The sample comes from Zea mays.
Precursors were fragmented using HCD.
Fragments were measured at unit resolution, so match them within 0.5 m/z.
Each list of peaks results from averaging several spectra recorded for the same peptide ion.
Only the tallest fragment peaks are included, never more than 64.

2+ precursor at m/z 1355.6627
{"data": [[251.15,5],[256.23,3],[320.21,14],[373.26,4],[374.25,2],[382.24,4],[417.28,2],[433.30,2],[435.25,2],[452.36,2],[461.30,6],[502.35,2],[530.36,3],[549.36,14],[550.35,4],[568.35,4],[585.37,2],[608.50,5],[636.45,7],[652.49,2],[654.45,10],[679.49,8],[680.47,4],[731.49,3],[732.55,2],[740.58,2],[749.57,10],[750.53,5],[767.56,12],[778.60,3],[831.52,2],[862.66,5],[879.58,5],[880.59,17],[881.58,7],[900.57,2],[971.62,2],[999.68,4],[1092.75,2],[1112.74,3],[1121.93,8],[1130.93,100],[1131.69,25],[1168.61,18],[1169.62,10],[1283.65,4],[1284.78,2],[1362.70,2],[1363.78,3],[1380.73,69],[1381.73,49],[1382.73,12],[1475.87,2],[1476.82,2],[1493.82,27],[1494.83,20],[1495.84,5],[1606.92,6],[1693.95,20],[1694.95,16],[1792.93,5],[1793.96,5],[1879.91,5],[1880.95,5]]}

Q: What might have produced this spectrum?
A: SYSLPPWSVSILPDC[+57.0215]ETVAFNTAR
Assignment confidence: 0.99
Other contenders: none

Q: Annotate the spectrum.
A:
* 251.15 = b2
* 320.21 = b3-H2O
* 433.30 = b4-H2O
* 461.30 = y4
* 530.36 = b5-H2O
* 608.50 = y5
* 679.49 = y6
* 680.47 = y6 isotope
* 778.60 = y7
* 831.52 = b7
* 862.66 = y8-NH3
* 879.58 = y8
* 900.57 = b8-H2O
* 999.68 = b9-H2O
* 1130.93 = y20++
* 1168.61 = y10
* 1169.62 = y10 isotope
* 1283.65 = y11
* 1284.78 = y11 isotope
* 1362.70 = y12-H2O
* 1363.78 = y12-NH3
* 1380.73 = y12
* 1381.73 = y12 isotope
* 1475.87 = y13-H2O
* 1476.82 = y13-NH3
* 1493.82 = y13
* 1494.83 = y13 isotope
* 1606.92 = y14
* 1693.95 = y15
* 1694.95 = y15 isotope
* 1792.93 = y16
* 1793.96 = y16 isotope
* 1879.91 = y17
* 1880.95 = y17 isotope

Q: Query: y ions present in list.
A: y4, y5, y6, y7, y8, y10, y11, y12, y13, y14, y15, y16, y17 and y20.